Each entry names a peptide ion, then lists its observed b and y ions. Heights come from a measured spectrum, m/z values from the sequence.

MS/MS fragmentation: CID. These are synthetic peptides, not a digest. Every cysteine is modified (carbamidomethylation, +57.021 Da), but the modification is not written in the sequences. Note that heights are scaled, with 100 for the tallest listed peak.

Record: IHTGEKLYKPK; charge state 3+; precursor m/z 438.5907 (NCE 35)
147.11(1) = y1
205.11(1) = b4^2
244.17(6) = y2
251.15(55) = b2
268.17(1) = y4^2
324.71(46) = y5^2
333.68(7) = b6^2
352.20(6) = b3
372.26(18) = y3
388.76(26) = y6^2
390.22(11) = b7^2
409.22(1) = b4
453.28(1) = y7^2
471.76(2) = b8^2
481.79(14) = y8^2
532.31(100) = y9^2
535.32(37) = y4
538.26(13) = b5
584.33(13) = b10^2
600.84(26) = y10^2
648.41(26) = y5
666.36(16) = b6
776.50(1) = y6
779.44(1) = b7
905.55(1) = y7
942.50(1) = b8
962.57(1) = y8
1070.60(1) = b9

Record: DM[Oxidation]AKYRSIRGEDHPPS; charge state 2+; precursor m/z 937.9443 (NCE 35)
300.16(27) = y3
334.11(1) = b3
437.21(87) = y4
491.24(1) = b8^2
504.25(1) = y9^2
552.24(4) = y5
569.30(1) = b9^2
625.27(1) = b5
662.33(4) = b11^2
681.28(1) = y6
707.35(3) = y12^2
719.84(22) = b12^2
738.31(8) = y7
771.39(2) = y13^2
781.37(4) = b6
788.37(36) = b13^2
806.91(6) = y14^2
836.90(4) = b14^2
868.40(3) = b7
880.43(100) = y15^2
885.42(13) = b15^2
894.41(9) = y8
981.48(1) = b8
1007.49(1) = y9
1094.52(4) = y10
1137.58(5) = b9
1194.60(1) = b10
1250.62(1) = y11
1323.65(14) = b11
1413.69(1) = y12
1438.67(89) = b12
1541.78(1) = y13
1575.73(1) = b13
1672.79(1) = b14
1759.85(1) = y15

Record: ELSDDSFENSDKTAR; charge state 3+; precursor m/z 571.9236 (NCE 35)
175.12(1) = y1
238.15(1) = y4^2
243.13(1) = b2
246.16(1) = y2
295.67(1) = y5^2
330.17(1) = b3
339.18(2) = y6^2
347.20(1) = y3
396.20(8) = y7^2
445.19(1) = b4
460.73(13) = y8^2
475.30(1) = y4
534.26(18) = y9^2
560.22(100) = b5
577.78(16) = y10^2
590.33(1) = y5
635.29(31) = y11^2
647.25(1) = b6
677.36(1) = y6
684.28(3) = b12^2
692.80(24) = y12^2
736.32(35) = y13^2
791.40(1) = y7
792.86(1) = y14^2
794.32(1) = b7
920.44(1) = y8
923.36(1) = b8
1239.46(1) = b11

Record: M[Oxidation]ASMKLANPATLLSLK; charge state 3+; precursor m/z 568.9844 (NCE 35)
174.12(1) = y3^2
219.08(15) = b2
260.20(2) = y2
283.13(1) = b5^2
306.11(8) = b3
337.73(2) = y6^2
347.23(8) = y3
373.24(2) = y7^2
375.19(5) = b7^2
421.77(100) = y8^2
432.21(17) = b8^2
437.15(5) = b4
460.31(11) = y4
478.79(33) = y9^2
480.74(22) = b9^2
514.31(4) = y10^2
516.25(63) = b10^2
570.85(1) = y11^2
573.40(7) = y5
623.32(2) = b12^2
634.90(9) = y12^2
674.44(78) = y6
678.33(5) = b6
679.86(5) = b13^2
700.42(26) = y13^2
723.38(4) = b14^2
743.94(87) = y14^2
745.48(28) = y7
749.37(14) = b7
779.46(16) = y15^2
779.92(16) = b15^2
842.53(58) = y8
863.41(32) = b8
956.58(6) = y9
960.46(1) = b9
1027.61(1) = y10
1031.50(1) = b10
1132.55(1) = b11
1140.70(1) = y11